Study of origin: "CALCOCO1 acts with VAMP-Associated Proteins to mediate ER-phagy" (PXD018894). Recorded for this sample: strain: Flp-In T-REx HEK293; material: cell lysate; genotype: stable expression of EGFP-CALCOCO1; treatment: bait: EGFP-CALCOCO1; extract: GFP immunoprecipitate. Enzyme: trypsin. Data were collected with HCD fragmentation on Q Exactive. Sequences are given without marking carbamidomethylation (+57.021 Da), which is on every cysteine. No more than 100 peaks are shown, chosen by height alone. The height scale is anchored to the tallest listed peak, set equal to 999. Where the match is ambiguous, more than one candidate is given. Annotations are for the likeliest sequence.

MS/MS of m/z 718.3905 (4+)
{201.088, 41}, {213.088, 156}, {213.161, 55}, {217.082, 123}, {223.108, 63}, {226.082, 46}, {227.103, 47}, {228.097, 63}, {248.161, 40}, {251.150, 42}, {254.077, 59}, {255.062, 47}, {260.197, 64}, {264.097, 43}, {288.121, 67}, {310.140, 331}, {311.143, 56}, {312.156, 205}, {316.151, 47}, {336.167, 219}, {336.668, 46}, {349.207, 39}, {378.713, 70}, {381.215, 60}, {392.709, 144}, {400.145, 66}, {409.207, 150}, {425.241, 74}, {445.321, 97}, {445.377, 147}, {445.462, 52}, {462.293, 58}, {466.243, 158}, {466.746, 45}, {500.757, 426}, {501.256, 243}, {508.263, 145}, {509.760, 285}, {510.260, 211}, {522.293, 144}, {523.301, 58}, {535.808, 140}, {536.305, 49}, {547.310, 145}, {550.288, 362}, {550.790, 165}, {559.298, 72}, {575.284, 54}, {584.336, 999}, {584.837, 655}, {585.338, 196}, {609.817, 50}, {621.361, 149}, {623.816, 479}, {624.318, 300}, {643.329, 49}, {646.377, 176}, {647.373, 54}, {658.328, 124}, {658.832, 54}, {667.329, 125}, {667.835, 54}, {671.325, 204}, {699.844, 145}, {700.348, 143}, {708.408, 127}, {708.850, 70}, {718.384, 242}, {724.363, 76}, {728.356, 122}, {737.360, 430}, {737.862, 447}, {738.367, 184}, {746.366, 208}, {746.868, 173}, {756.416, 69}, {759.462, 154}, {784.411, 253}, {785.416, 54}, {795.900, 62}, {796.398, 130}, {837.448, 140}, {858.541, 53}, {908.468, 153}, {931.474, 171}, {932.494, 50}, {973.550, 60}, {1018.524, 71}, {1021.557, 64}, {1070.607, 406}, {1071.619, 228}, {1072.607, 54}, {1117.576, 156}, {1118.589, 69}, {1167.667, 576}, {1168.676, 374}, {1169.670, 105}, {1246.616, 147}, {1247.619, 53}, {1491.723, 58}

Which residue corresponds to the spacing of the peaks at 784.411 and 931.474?
Subtraction gives 147.063, which matches the residue mass of phenylalanine (F) (147.068).

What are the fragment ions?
{"260.197": "y2", "547.310": "y5", "646.377": "y6", "759.462": "y7", "858.541": "y8", "973.550": "y9", "1070.607": "y10", "535.808": "y10(2+)", "1167.667": "y11", "584.336": "y11(2+)", "508.263": "b4", "671.325": "b5", "336.167": "b5(2+)", "784.411": "b6", "392.709": "b6(2+)", "931.474": "b7", "466.243": "b7(2+)", "1018.524": "b8", "509.760": "b8(2+)", "1117.576": "b9", "559.298": "b9(2+)", "1246.616": "b10", "623.816": "b10(2+)", "667.329": "b11(2+)", "1491.723": "b13", "746.366": "b13(2+)", "795.900": "b14(2+)", "500.757": "b8-H2O(2+)", "550.288": "b9-H2O(2+)", "658.328": "b11-H2O(2+)", "708.850": "b12-H2O(2+)", "737.360": "b13-H2O(2+)", "737.862": "b13-NH3(2+)", "643.329": "a5", "756.416": "a6", "718.384": "precursor(4+)", "201.088": "internal EA", "213.088": "internal PD", "213.161": "internal VL", "217.082": "internal ES", "288.121": "internal SEA", "310.140": "internal PPD", "312.156": "internal PDV", "316.151": "internal SVE", "409.207": "internal PPDV", "425.241": "internal PDVL", "522.293": "internal PPDVL", "621.361": "internal PPDVLV", "311.143": "internal PPD iso1", "336.668": "b5(2+) iso1", "466.746": "b7(2+) iso1", "501.256": "b8-H2O(2+) iso1", "510.260": "b8(2+) iso1", "523.301": "internal PPDVL iso1", "536.305": "y10(2+) iso1", "550.790": "b9-H2O(2+) iso1", "584.837": "y11(2+) iso1", "585.338": "y11(2+) iso2", "624.318": "b10(2+) iso1", "658.832": "b11-H2O(2+) iso1", "667.835": "b11(2+) iso1", "738.367": "b13-NH3(2+) iso1", "746.868": "b13(2+) iso1", "785.416": "b6 iso1", "1071.619": "y10 iso1", "1118.589": "b9 iso1", "1168.676": "y11 iso1", "1169.670": "y11 iso2", "1247.619": "b10 iso1"}

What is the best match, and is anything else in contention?
VRDHYIFSVESTGVLPPDVLVSEAIK
Estimated probability: 0.99

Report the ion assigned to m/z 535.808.
m/z 535.808 is due to y10(2+), that is, the last 10 residues (PDVLVSEAIK), charge 2+.

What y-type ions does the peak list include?
y2, y5, y6, y7, y8, y9, y10 and y11.

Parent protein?
DNA-directed RNA polymerases I and III subunit RPAC1 (POLR1C, O15160), residues 302 to 327.

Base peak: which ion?
Ion y11(2+) is the peak at m/z 584.336: the last 11 residues (PPDVLVSEAIK), charge 2+.